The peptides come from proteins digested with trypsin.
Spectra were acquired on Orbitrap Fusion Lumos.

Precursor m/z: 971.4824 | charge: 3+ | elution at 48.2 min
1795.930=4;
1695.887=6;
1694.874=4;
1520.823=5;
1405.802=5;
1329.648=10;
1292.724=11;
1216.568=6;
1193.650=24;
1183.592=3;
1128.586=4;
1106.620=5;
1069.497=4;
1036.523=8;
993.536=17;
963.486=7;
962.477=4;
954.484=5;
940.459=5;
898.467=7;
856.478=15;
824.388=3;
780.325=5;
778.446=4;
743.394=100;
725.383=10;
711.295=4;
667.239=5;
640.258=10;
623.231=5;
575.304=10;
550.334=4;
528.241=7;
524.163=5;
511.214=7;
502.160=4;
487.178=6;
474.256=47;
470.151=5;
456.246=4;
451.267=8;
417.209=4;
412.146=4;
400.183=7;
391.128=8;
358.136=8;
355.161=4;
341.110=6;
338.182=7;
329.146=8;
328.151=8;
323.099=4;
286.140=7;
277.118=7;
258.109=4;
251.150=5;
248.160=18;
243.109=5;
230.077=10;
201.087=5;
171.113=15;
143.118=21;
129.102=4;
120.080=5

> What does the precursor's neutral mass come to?
2911.425 Da, calculated as (m/z − 1.00728) × 3.

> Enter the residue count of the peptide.
Length: 26 residues.

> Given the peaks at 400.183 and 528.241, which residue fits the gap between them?
The residue matching the gap of 128.058 is glutamine (Q), residue mass 128.059.

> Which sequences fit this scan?
  AVDNQEALFETC[Propionamide]DIVSLHIPATPETK (fairly high, 90%)

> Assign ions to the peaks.
m/z 120.080: imm(F)
m/z 129.102: y1-H2O
m/z 143.118: a2
m/z 171.113: b2
m/z 201.087: internal EA
m/z 230.077: internal DN
m/z 243.109: internal NQ
m/z 248.160: y2
m/z 251.150: internal LH
m/z 258.109: internal QE
m/z 277.118: internal FE
m/z 286.140: b3
m/z 328.151: internal TPE
m/z 329.146: internal VDN
m/z 338.182: internal SLH
m/z 358.136: internal DNQ
m/z 391.128: internal TC[Propionamide]D
m/z 400.183: b4
m/z 451.267: internal SLHI
m/z 456.246: y4-H2O
m/z 474.256: y4
m/z 487.178: internal DNQE
m/z 511.214: b5-NH3
m/z 528.241: b5
m/z 575.304: y5
m/z 640.258: b6-NH3
m/z 711.295: b7-NH3
m/z 725.383: y7-H2O
m/z 743.394: y7
m/z 856.478: y8
m/z 898.467: y16 2+
m/z 954.484: y17-NH3 2+
m/z 993.536: y9
m/z 1036.523: y18 2+
m/z 1106.620: y10
m/z 1128.586: y20 2+
m/z 1193.650: y11
m/z 1292.724: y12
m/z 1405.802: y13
m/z 1520.823: y14
m/z 1694.874: y15
m/z 1695.887: y15 isotope
m/z 1795.930: y16

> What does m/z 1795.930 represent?
The signal at m/z 1795.930 is annotated y16: the last 16 residues (TCDIVSLHIPATPETK), charge 1+.

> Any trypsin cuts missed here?
None present.

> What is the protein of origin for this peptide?
3-phosphoglycerate dehydrogenase (CTM58_04520, A0A2M8TU09), residues 177 to 202 (not unique: other genes encoding it, 2).

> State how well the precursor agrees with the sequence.
The error is -0.7 ppm relative to the theoretical m/z of 971.4831.